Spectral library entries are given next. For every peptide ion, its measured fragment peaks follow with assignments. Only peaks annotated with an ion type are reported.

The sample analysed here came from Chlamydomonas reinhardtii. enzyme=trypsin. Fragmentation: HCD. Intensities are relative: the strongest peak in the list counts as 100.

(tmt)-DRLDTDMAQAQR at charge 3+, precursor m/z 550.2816
112.0868 26 immonium R-NH3
158.0919 21 y(1)-NH3
175.1184 77 y(1)
230.1694 76 whole tag
251.1521 25 b(2)^2
286.1506 15 y(2)-NH3
345.1964 14 b(1)
365.2070 81 b(4)^2
374.2125 15 y(3)
473.2438 100 b(6)^2
484.2703 19 b(2)-NH3
502.2710 19 y(4)
538.7644 24 b(7)^2
573.3098 28 y(5)
574.2800 26 b(8)^2
597.3545 15 b(3)-NH3
638.3113 22 b(9)^2
704.3482 41 y(6)
712.3801 20 b(4)-NH3
920.4219 25 y(8)
928.4546 15 b(6)-NH3
945.4810 14 b(6)
How sure: 0.99

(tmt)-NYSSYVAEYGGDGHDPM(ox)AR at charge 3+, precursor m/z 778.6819
110.0710 16 immonium H
112.0865 4 immonium R-NH3
136.0751 100 immonium Y
158.0917 4 y(1)-NH3
167.0921 4 internal GH-CO
171.1120 4 internal VA
173.0915 2 internal AE-CO
175.1182 23 y(1)
195.0870 4 internal GH
201.0863 6 internal AE
221.0905 2 internal YG
230.1689 23 whole tag
246.1550 8 y(2)
253.0919 6 internal HD
310.1126 5 internal DGH
339.6678 2 y(6)-CH4SO^2
344.2112 10 b(1)
371.6673 2 y(6)^2
400.1793 2 y(7)^2
426.2437 100 y(4)-CH4SO
472.2348 7 y(4)-H2O
479.2797 4 a(2)
482.7124 2 y(10)-CH4SO^2
490.2414 37 y(4)
507.2733 8 b(2)
514.7128 2 y(10)^2
541.2698 5 y(5)-CH4SO
594.3060 14 b(3)
605.2680 5 y(5)
653.3418 4 a(4)
663.3275 25 b(4)-H2O
678.3245 2 y(6)-CH4SO
681.3369 52 b(4)
735.3493 17 y(7)-CH4SO
816.4034 19 a(5)
826.3864 9 b(5)-H2O
844.3994 74 b(5)
907.3995 4 y(9)-CH4SO
915.4697 3 a(6)
943.4667 31 b(6)
964.4171 16 y(10)-CH4SO
1014.5057 20 b(7)
1028.4163 4 y(10)
1127.4807 11 y(11)-CH4SO
1143.5479 14 b(8)
1256.5161 4 y(12)-CH4SO
1327.5612 4 y(13)-CH4SO
How sure: 0.99

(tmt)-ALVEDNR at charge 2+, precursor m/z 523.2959
112.0869 6 immonium R-NH3
157.1081 1 y(1)-H2O
158.0921 8 y(1)-NH3
175.1186 22 y(1)
185.1648 1 internal LV-CO
213.1594 2 internal LV
230.1696 25 whole tag
271.1506 1 y(2)-H2O
272.1346 29 y(2)-NH3
273.2118 10 a(1)
289.1610 100 y(2)
301.2065 23 b(1)
386.2951 6 a(2)
387.1617 2 y(3)-NH3
404.1872 6 y(3)
414.2903 32 b(2)
485.3643 4 a(3)
513.3585 20 b(3)
514.2877 1 precursor-H2O^2
514.7804 3 precursor-NH3^2
533.2293 2 y(4)
614.4064 4 a(4)
632.2992 3 y(5)
642.4011 15 b(4)
739.4119 1 b(5)-H2O
745.3817 5 y(6)
757.4274 45 b(5)
How sure: 0.99

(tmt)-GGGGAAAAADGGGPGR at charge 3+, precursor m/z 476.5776
112.0867 10 immonium R-NH3
115.0862 18 internal AA-CO
143.0808 12 internal AA
155.0807 6 internal GP
158.0916 12 y(1)-NH3
175.1180 24 y(1)
215.1125 2 y(2)-NH3
230.1690 21 whole tag
312.1644 18 y(3)-NH3
329.1913 8 y(3)
369.1858 11 y(4)-NH3
386.2126 9 y(4)
443.2335 11 y(5)
458.2531 22 b(4)
483.2280 3 y(6)-NH3
500.2551 67 y(6)
501.2948 29 a(5)
529.2906 88 b(5)
572.3331 15 a(6)
597.2699 4 y(7)-H2O
600.3271 100 b(6)
615.2812 32 y(7)
643.3697 5 a(7)
671.3637 35 b(7)
686.3182 16 y(8)
742.4000 4 b(8)
757.3536 10 y(9)
828.3911 2 y(10)
How sure: 0.99

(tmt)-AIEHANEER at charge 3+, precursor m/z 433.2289
110.0712 100 immonium H
112.0868 3 immonium R-NH3
158.0920 8 y(1)-NH3
175.1185 25 y(1)
186.0871 3 internal AN
209.1032 3 internal HA
230.1695 12 whole tag
244.0926 2 internal NE
249.0980 2 internal EH-H2O
267.1086 2 internal EH
273.2118 7 a(1)
287.1341 4 y(2)-NH3
301.2064 24 b(1)
304.1605 20 y(2)
315.1294 2 internal ANE
331.6939 3 b(4)-H2O^2
340.6990 18 b(4)^2
376.2173 3 b(5)^2
378.1737 4 y(6)^2
386.2957 8 a(2)
414.2901 29 b(2)
415.1931 2 y(3)-H2O
515.3378 13 a(3)
530.2201 6 y(4)-NH3
543.3327 68 b(3)
547.2455 17 y(4)
601.2578 3 y(5)-NH3
618.2826 33 y(5)
680.3933 2 b(4)
755.3419 5 y(6)
How sure: 0.99